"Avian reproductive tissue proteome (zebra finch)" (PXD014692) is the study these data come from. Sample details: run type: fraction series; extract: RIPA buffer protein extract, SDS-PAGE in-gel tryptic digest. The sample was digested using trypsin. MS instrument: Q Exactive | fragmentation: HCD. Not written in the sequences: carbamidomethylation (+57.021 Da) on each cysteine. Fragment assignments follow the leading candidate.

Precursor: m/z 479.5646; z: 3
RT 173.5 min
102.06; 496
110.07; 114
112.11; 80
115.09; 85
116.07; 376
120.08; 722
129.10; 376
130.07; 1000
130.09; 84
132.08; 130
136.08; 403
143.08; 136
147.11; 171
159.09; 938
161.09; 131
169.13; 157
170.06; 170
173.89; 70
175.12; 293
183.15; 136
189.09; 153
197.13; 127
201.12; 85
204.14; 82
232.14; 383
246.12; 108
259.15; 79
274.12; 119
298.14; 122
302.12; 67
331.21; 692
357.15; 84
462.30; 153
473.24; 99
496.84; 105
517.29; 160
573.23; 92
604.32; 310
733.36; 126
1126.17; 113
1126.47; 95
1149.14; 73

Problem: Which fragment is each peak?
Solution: [(175.12, "y1"), (232.14, "y2"), (331.21, "y3"), (517.29, "y4"), (259.15, "y4^2"), (604.32, "y5"), (733.36, "y6"), (189.09, "b2"), (357.15, "b3-H2O"), (573.23, "b5-H2O"), (161.09, "a2"), (102.06, "immonium E"), (159.09, "immonium W")]

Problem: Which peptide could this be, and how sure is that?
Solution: STWDTLESWVGR
Confidence in the match: 99%
Close rivals: none

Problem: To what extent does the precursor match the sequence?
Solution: -0.8 ppm, based on a calculated m/z of 479.5650.

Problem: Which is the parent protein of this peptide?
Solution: Transmembrane protein 109 (TMEM109, H0Z7G5), residues 52 to 63.